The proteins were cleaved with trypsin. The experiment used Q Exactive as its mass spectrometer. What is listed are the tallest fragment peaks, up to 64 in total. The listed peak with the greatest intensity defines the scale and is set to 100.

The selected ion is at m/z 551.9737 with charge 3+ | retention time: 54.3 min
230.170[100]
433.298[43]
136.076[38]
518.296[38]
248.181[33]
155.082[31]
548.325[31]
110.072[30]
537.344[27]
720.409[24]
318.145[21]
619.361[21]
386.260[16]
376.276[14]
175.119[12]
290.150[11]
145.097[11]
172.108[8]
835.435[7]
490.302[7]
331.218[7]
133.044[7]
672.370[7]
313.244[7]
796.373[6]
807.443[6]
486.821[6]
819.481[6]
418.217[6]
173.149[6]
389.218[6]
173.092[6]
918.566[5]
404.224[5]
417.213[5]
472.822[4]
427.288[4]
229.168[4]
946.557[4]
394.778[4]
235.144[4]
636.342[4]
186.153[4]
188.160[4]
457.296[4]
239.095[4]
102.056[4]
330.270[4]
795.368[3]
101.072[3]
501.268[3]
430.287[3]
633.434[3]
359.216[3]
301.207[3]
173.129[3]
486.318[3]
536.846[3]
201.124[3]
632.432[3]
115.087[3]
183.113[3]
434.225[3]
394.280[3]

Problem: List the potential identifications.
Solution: C(cam)K(tmt)PGYVTADGK(tmt)
Match probability: 99%

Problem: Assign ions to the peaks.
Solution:
cleaved tag	230.170
y2	433.298
imm(Y)	136.076
b2	518.296
y3	548.325
y5	720.409
PGY internal	318.145
y4	619.361
y1	376.276
b5	835.435
a2	490.302
a1	133.044
b4	672.370
a5	807.443
y6	819.481
b5++	418.217
PGYV internal	417.213
b2-NH3	501.268